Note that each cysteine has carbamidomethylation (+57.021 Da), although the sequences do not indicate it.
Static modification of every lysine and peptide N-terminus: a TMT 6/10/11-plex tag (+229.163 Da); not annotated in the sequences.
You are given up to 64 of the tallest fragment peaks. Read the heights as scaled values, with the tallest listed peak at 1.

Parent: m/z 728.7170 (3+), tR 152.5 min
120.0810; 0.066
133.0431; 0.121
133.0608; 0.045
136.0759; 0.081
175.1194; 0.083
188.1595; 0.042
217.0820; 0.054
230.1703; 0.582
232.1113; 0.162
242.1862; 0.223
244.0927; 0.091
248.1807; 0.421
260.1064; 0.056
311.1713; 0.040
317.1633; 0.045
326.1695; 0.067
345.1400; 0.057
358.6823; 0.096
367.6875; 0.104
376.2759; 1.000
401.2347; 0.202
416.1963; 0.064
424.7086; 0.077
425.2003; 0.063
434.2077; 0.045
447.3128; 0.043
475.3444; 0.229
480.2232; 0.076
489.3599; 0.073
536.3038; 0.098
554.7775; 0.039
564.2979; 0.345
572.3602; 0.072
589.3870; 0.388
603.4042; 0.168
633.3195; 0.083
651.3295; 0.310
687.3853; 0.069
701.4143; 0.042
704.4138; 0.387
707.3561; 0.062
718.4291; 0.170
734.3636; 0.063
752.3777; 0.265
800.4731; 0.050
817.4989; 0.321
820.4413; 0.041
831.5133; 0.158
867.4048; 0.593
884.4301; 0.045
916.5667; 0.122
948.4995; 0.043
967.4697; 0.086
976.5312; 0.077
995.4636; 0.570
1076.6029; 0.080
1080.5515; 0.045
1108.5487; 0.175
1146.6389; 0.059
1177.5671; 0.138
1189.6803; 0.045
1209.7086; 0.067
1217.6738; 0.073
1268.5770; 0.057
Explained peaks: {"376.2759": "y1", "867.4048": "b6", "230.1703": "intact tag", "995.4636": "b7", "589.3870": "y3", "704.4138": "y4", "564.2979": "b3", "817.4989": "y5", "651.3295": "b4", "752.3777": "b5", "475.3444": "y2", "401.2347": "b2", "1108.5487": "b8", "232.1113": "int. CV-CO", "916.5667": "y6", "133.0431": "Imm-C(cam)", "536.3038": "a3", "244.0927": "int. DQ", "967.4697": "a7", "633.3195": "b4-H2O", "136.0759": "Imm-Y", "1076.6029": "y7", "572.3602": "y3-NH3", "687.3853": "y4-NH3", "734.3636": "b5-H2O", "1268.5770": "b9", "345.1400": "int. TDQ", "260.1064": "int. CV", "217.0820": "int. TD", "800.4731": "y5-NH3", "1189.6803": "y8", "1080.5515": "a8"}
Peptide candidates:
1. GNYSTDQLCVLDNVK - secure
Modified residues: only the fixed ones; Error: -0.3 ppm; Backbone bonds with an ion: 13 of 14; Precursor neutral mass: 2183.129 Da; Stretches of unproven order: G1-N2

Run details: This one is from Homo sapiens. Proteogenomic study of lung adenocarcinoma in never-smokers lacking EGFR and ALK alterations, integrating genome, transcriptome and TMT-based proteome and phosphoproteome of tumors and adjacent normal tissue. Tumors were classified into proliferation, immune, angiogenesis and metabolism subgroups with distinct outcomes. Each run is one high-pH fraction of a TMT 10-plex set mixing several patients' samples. Recorded for this sample: material: lung tissue; clinical group: never-smoker lung adenocarcinoma without EGFR or ALK alteration; extract: tryptic peptides, high-pH reversed-phase fraction, global proteome; fraction: 13. Proteolysis was carried out with trypsin. For these measurements the instrument was Q Exactive and fragmentation was done by HCD.